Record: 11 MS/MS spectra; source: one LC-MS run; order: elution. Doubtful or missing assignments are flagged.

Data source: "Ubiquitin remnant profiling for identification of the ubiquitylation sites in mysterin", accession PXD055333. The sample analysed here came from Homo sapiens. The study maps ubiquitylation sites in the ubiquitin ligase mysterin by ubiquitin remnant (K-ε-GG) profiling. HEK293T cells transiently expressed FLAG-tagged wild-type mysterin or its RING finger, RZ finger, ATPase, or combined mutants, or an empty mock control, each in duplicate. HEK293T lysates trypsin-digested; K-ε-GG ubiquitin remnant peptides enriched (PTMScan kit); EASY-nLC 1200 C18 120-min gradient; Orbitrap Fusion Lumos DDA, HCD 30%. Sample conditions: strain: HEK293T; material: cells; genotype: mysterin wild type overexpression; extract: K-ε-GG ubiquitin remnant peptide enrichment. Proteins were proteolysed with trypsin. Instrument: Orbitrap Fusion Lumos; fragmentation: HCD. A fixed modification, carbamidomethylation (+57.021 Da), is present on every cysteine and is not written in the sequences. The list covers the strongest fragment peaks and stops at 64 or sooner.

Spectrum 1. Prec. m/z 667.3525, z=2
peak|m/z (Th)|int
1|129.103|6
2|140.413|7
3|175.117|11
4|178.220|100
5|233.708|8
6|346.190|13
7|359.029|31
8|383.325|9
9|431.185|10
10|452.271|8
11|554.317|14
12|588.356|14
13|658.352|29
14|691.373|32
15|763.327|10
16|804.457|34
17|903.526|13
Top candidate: ETEAVIHK[+114.0429]HR
Probability correct: 0.99
Modifications: a diglycine remnant of ubiquitin on K8; Molecular formula: C56H92N20O18; Monoisotopic mass: 1332.6898 Da; Bond coverage: 5 of 9; Protein: Dynein axonemal assembly factor 5 (DNAAF5, Q86Y56); Position in protein: 827-836
Annotated peaks: y1 at 175.12; b4 at 431.19; y6(2+) at 452.27; y3 at 554.32; parent-H2O(2+) at 658.35; y4 at 691.37; y5 at 804.46; y6 at 903.53

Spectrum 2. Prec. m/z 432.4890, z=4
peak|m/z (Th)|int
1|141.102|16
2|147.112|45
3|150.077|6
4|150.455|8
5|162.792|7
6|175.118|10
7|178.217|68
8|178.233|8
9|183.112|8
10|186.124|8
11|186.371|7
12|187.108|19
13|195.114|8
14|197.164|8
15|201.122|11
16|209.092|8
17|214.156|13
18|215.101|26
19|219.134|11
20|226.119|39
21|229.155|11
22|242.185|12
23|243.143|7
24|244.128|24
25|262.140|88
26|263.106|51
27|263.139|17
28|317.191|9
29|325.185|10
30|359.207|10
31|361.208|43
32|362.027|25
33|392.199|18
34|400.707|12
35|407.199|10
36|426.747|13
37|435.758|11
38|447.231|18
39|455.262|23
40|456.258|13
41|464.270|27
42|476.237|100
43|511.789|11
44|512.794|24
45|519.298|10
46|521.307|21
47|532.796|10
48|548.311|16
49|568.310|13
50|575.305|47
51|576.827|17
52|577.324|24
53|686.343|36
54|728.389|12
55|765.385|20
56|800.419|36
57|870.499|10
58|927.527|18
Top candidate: K[+114.0429]LKEDKAPQVDVDK
Probability correct: 0.50
Not ruled out: KLK[+114.0429]EDKAPQVDVDK (confidence 0.30); KLKEDK[+114.0429]APQVDVDK (confidence 0.15)
Protein: Glycine--tRNA ligase (GARS1, P41250); Position in protein: 80-93
Annotated peaks (top candidate): y1 at 147.11; VD-CO internal at 187.11; VD internal at 215.10; PQ internal at 226.12; LK internal at 242.19; y2-H2O at 244.13; y2 at 262.14; PQV internal at 325.19; y3 at 361.21; y7-NH3(2+) at 392.20; y7(2+) at 400.71; b7-H2O(2+) at 455.26; b7(2+) at 464.27; y4 at 476.24; b8(2+) at 512.79; b9-NH3(2+) at 568.31; y5 at 575.31; b9(2+) at 576.83; b9(2+) isotope at 577.32; y6-NH3 at 686.34; b5 at 728.39; y7 at 800.42; b7 at 927.53

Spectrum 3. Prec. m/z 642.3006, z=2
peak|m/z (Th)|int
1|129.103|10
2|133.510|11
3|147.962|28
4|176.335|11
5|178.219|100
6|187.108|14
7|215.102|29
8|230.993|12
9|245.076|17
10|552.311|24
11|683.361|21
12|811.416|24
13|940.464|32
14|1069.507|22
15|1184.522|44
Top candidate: VDEEQMK[+114.0429]YK
Probability correct: 0.90
Not ruled out: VDEEQMKYK[+114.0429] (confidence 0.10)
Modifications: a diglycine remnant of ubiquitin on K7; Molecular formula: C54H86N14O20S; Monoisotopic mass: 1282.5864 Da; Bond coverage: 6 of 8; Protein: X-ray repair cross-complementing protein 5 (XRCC5, P13010); Position in protein: 326-334
Annotated peaks (top candidate): y1-H2O at 129.10; a2 at 187.11; b2 at 215.10; DE internal at 245.08; y3 at 552.31; y4 at 683.36; y5 at 811.42; y6 at 940.46; y7 at 1069.51; y8 at 1184.52

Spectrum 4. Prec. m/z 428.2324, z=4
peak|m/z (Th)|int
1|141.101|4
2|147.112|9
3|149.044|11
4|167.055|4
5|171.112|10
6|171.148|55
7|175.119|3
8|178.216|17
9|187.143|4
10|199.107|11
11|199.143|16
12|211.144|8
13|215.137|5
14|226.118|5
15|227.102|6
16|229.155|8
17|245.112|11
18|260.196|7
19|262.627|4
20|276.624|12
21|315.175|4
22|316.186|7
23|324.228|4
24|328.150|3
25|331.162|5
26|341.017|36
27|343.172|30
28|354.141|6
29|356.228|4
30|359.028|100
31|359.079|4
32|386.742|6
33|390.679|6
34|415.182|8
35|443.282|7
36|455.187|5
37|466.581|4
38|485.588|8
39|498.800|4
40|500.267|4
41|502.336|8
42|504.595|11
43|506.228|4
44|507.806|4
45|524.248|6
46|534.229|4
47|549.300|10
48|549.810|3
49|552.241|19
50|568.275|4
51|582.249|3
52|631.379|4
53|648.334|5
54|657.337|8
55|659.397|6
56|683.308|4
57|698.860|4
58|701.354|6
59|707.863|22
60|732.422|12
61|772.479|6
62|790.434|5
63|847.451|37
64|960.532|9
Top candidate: VVPTTDHIDTEK[+114.0429]LK
Probability correct: 0.99
Modifications: a diglycine remnant of ubiquitin on K12; Molecular formula: C74H124N20O26; Monoisotopic mass: 1708.8996 Da; Bond coverage: 11 of 13; Protein: TIP41-like protein (TIPRL, O75663); Position in protein: 129-142
Annotated peaks: y1 at 147.11; a2 at 171.15; b2 at 199.14; y2 at 260.20; TDH internal at 354.14; PTTD internal at 415.18; TTDH internal at 455.19; y3 at 502.34; y12(3+) at 504.60; y8(2+) at 549.30; PTTDH internal at 552.24; y4 at 631.38; y10-H2O(2+) at 648.33; y10(2+) at 657.34; y11-H2O(2+) at 698.86; y11(2+) at 707.86; y5 at 732.42; y6 at 847.45; y7 at 960.53

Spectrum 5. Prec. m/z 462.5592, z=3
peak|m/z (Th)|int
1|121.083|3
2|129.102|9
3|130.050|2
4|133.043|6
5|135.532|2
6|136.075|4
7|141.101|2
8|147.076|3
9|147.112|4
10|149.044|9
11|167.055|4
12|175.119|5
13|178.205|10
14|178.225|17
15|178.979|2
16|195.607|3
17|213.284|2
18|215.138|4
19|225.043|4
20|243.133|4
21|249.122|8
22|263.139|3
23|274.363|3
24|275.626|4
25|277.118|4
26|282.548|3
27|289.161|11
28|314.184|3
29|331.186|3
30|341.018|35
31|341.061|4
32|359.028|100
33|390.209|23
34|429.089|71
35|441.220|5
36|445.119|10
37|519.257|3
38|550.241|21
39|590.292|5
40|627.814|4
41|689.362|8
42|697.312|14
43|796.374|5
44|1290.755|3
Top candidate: FEK[+114.0429]AVFCTGGR
Probability correct: 0.99
Modifications: a diglycine remnant of ubiquitin on K3; Molecular formula: C60H92N18O18S; Monoisotopic mass: 1384.6558 Da; Bond coverage: 8 of 10; Protein: Denticleless protein homolog (DTL, Q9NZJ0); Position in protein: 151-161
Annotated peaks: imm(C(cam)) at 133.04; y1 at 175.12; y4(2+) at 195.61; a2 at 249.12; y5(2+) at 275.63; b2 at 277.12; y3 at 289.16; y4 at 390.21; b3 at 519.26; y5 at 550.24; b4 at 590.29; b5 at 689.36; y6 at 697.31; y7 at 796.37

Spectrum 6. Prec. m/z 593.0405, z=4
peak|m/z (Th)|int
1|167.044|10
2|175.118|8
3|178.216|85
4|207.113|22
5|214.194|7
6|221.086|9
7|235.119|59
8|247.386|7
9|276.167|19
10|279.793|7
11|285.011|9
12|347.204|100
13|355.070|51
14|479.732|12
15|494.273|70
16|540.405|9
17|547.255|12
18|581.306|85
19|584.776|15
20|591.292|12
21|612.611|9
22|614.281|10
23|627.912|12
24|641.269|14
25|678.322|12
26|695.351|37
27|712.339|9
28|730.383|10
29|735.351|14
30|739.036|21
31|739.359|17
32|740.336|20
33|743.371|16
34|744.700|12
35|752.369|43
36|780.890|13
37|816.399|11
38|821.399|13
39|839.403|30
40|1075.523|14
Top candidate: HPGSFDVVHVK[+114.0429]DANGNSFATR
Probability correct: 0.99
Modifications: a diglycine remnant of ubiquitin on K11; Molecular formula: C102H153N33O33; Monoisotopic mass: 2368.1309 Da; Bond coverage: 13 of 20
Annotated peaks: y1 at 175.12; b2 at 235.12; y2 at 276.17; y3 at 347.20; b9-H2O(2+) at 479.73; y4 at 494.27; y5 at 581.31; b6 at 641.27; y6-NH3 at 678.32; y6 at 695.35; y19(3+) at 712.34; y7-NH3 at 735.35; b7 at 740.34; b13-H2O(2+) at 743.37; y20(3+) at 744.70; y7 at 752.37; b8-H2O at 821.40; b8 at 839.40; b10 at 1075.52

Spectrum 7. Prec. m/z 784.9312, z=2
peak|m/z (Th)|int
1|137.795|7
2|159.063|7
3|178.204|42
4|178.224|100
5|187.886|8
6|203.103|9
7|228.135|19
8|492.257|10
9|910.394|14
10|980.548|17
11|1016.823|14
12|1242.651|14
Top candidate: LNVDFALIHK[+114.0429]ER
Probability correct: 0.90
Modifications: a diglycine remnant of ubiquitin on K10; Molecular formula: C70H113N21O20; Monoisotopic mass: 1567.8471 Da; Bond coverage: 3 of 11
Annotated peaks: b2 at 228.14; y7 at 980.55; y9 at 1242.65

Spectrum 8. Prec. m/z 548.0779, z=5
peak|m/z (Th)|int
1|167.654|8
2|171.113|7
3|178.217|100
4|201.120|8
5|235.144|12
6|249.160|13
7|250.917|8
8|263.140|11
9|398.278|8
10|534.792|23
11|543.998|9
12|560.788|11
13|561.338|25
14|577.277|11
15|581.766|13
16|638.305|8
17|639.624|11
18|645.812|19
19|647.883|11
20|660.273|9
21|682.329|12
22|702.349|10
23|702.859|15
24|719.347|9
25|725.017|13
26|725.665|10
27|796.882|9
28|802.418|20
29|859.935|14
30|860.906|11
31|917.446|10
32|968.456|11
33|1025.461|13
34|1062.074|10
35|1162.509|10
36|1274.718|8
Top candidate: KGLVYIQQTDDSLIHFCWK[+114.0429]DR
Probability correct: 0.90
Modifications: a diglycine remnant of ubiquitin on K19; Molecular formula: C122H186N34O36S; Monoisotopic mass: 2735.3490 Da; Bond coverage: 5 of 20; Protein: Proteasomal ubiquitin receptor ADRM1 (ADRM1, Q16186); Position in protein: 44-64
Annotated peaks: b4 at 398.28; b5 at 561.34; y7(2+) at 581.77; y8(2+) at 638.31; y6 at 1025.46; y7 at 1162.51

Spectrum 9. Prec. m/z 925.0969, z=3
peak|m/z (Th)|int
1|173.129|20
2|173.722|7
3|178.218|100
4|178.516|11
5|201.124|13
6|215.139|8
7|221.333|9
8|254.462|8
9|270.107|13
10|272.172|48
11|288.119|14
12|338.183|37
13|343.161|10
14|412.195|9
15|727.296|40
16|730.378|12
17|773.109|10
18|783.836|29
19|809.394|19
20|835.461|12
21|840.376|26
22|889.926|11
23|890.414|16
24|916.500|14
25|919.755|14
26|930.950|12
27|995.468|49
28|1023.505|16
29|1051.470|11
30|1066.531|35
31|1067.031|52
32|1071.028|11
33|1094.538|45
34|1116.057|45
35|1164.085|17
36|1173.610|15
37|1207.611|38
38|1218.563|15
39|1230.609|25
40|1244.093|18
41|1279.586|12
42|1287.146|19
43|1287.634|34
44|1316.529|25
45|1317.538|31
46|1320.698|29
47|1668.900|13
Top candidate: [+42.0106]-SSACDAGDHYPLHLLVWK[+114.0429]NDYR
Probability correct: 0.90
Modifications: acetylation on the N-terminus and a diglycine remnant of ubiquitin on K18; Molecular formula: C122H177N35O38S; Monoisotopic mass: 2772.2714 Da; Bond coverage: 8 of 21; Protein: Ankyrin repeat domain-containing protein 13A (ANKRD13A, Q8IZ07); Position in protein: 2-23
Annotated peaks: b3-H2O at 270.11; b3 at 288.12; y2 at 338.18; b13(2+) at 727.30; b14(2+) at 783.84; y5 at 809.39; b15(2+) at 840.38; b16(2+) at 889.93; y6 at 995.47; y7 at 1094.54; y8 at 1207.61; b20(2+) at 1218.56; b12 at 1316.53; b12 isotope at 1317.54; y9 at 1320.70

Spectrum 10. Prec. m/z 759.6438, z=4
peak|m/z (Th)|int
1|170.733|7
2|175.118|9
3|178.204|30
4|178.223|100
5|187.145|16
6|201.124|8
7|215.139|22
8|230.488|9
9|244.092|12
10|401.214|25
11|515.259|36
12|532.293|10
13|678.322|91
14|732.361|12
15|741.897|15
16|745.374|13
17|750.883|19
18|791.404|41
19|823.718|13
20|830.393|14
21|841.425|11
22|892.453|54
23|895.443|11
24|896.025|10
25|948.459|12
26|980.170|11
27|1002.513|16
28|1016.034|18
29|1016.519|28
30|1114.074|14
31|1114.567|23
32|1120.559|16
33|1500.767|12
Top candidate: KVEQDTETK[+114.0429]ITISSLQDLTLYNPER
Probability correct: 0.70
Not ruled out: K[+114.0429]VEQDTETKITISSLQDLTLYNPER (confidence 0.15)
Protein: Insulin-like growth factor 2 mRNA-binding protein 1 (IGF2BP1, Q9NZI8); Position in protein: 301-325
Annotated peaks (top candidate): y1 at 175.12; IT-CO internal at 187.15; IS internal at 201.12; IT internal at 215.14; QD internal at 244.09; y3 at 401.21; y4 at 515.26; y5 at 678.32; b12-H2O(2+) at 741.90; y6 at 791.40; b7 at 830.39; y7 at 892.45; b17(2+) at 1016.03; b19-H2O(2+) at 1114.07; b19-NH3(2+) at 1114.57; y9 at 1120.56; b12 at 1500.77

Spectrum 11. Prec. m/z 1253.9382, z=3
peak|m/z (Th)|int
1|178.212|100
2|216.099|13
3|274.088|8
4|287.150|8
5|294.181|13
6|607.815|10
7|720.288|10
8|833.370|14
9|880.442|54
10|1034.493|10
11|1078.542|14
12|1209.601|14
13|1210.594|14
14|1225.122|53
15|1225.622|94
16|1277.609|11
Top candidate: SQEDPYLSIYDPPVPDFTIMK[+114.0429]TEVPGSVTEYK
Probability correct: 0.60
Annotated peaks: b2 at 216.10; PPV internal at 294.18; b6 at 720.29; b7 at 833.37; y8 at 880.44; y18(2+) at 1078.54; y11 at 1209.60; y11 isotope at 1210.59; y21(2+) at 1225.12; y21(2+) isotope at 1225.62